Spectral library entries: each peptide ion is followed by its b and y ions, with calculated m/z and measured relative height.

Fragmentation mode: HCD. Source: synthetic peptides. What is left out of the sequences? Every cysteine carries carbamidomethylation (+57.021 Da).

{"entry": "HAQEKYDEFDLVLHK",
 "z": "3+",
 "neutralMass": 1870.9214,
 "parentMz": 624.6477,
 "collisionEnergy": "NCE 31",
 "peakList": [[147.113,56,"y1"],[209.103,100,"b2"],[284.172,94,"y2"],[297.653,3,"b5++"],[337.162,18,"b3"],[379.185,32,"b6++"],[397.256,54,"y3"],[436.255,9,"y7++"],[436.698,83,"b7++"],[466.204,54,"b4"],[496.324,32,"y4"],[500.777,3,"y8++"],[501.220,27,"b8++"],[558.290,5,"y9++"],[574.754,25,"b9++"],[594.299,36,"b5"],[609.408,39,"y5"],[632.267,87,"b10++"],[639.822,10,"y10++"],[688.810,83,"b11++"],[703.869,10,"y11++"],[738.344,48,"b12++"],[757.363,10,"b6"],[768.391,8,"y12++"],[794.886,14,"b13++"],[832.420,14,"y13++"],[863.415,12,"b14++"],[867.938,45,"y14++"],[871.504,52,"y7"],[872.390,23,"b7"],[1000.546,30,"y8"],[1001.432,7,"b8"],[1115.573,38,"y9"],[1263.528,3,"b10"],[1278.636,17,"y10"],[1376.612,3,"b11"],[1475.680,10,"b12"],[1535.774,4,"y12"],[1588.764,8,"b13"]]}

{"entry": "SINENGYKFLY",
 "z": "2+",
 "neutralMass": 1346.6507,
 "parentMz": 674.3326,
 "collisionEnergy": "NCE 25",
 "peakList": [[182.081,100,"y1"],[201.123,32,"b2"],[295.165,36,"y2"],[315.166,10,"b3"],[444.209,6,"b4"],[527.254,12,"b9++"],[574.275,13,"y9++"],[583.796,13,"b10++"],[733.392,7,"y5"],[778.337,7,"b7"],[904.456,27,"y7"],[906.432,9,"b8"],[1033.499,14,"y8"],[1053.500,50,"b9"],[1147.542,37,"y9"],[1166.584,30,"b10"]]}

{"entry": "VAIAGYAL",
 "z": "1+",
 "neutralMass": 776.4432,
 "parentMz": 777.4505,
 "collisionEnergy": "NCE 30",
 "peakList": [[132.102,3,"y1"],[171.113,12,"b2"],[203.139,20,"y2"],[284.197,61,"b3"],[355.234,41,"b4"],[366.202,12,"y3"],[412.255,40,"b5"],[423.224,14,"y4"],[494.261,44,"y5"],[575.319,100,"b6"],[607.345,25,"y6"],[646.356,75,"b7"],[678.382,3,"y7"]]}

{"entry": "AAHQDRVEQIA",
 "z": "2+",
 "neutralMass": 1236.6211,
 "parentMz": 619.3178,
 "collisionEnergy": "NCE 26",
 "peakList": [[203.139,5,"y2"],[280.140,10,"b3"],[408.199,3,"b4"],[454.223,5,"b8++"],[518.252,100,"b9++"],[548.281,41,"y9++"],[574.794,49,"b10++"],[583.799,5,"y10++"],[715.410,3,"y6"],[778.395,3,"b7"],[830.437,7,"y7"],[907.438,12,"b8"],[958.495,17,"y8"],[1035.497,19,"b9"]]}

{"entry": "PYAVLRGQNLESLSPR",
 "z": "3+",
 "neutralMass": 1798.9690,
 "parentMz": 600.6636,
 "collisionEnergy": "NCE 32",
 "peakList": [[175.119,2,"y1"],[261.123,14,"b2"],[272.172,2,"y2"],[332.160,8,"b3"],[359.204,3,"y3"],[431.229,1,"b4"],[472.288,2,"y4"],[500.272,5,"b9++"],[559.320,12,"y5"],[628.839,3,"y11++"],[685.381,13,"y12++"],[688.362,9,"y6"],[734.915,21,"y13++"],[770.434,100,"y14++"],[801.446,2,"y7"],[851.965,65,"y15++"],[915.489,1,"y8"],[999.537,2,"b9"],[1100.569,2,"y10"]]}

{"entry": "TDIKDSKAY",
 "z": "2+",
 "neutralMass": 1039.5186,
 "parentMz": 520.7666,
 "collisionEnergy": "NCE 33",
 "peakList": [[182.081,99,"y1"],[217.082,93,"b2"],[253.118,58,"y2"],[330.166,9,"b3"],[356.187,33,"y6++"],[381.213,13,"y3"],[394.711,10,"b7++"],[412.729,93,"y7++"],[430.230,46,"b8++"],[468.245,28,"y4"],[470.243,30,"y8++"],[573.288,32,"b5"],[583.272,63,"y5"],[660.320,21,"b6"],[711.367,100,"y6"],[788.415,21,"b7"],[824.451,35,"y7"],[859.452,19,"b8"],[939.478,7,"y8"]]}

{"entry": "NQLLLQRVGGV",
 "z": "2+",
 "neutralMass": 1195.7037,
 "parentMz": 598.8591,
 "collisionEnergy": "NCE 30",
 "peakList": [[118.086,15,"y1"],[175.108,5,"y2"],[232.129,5,"y3"],[243.109,100,"b2"],[331.198,7,"y4"],[356.193,67,"b3"],[433.764,3,"b7++"],[469.277,13,"b4"],[487.299,19,"y5"],[540.320,3,"b10++"],[582.361,4,"b5"],[615.357,39,"y6"],[728.441,82,"y7"],[841.525,82,"y8"],[866.521,5,"b7"],[954.609,70,"y9"],[965.589,6,"b8"]]}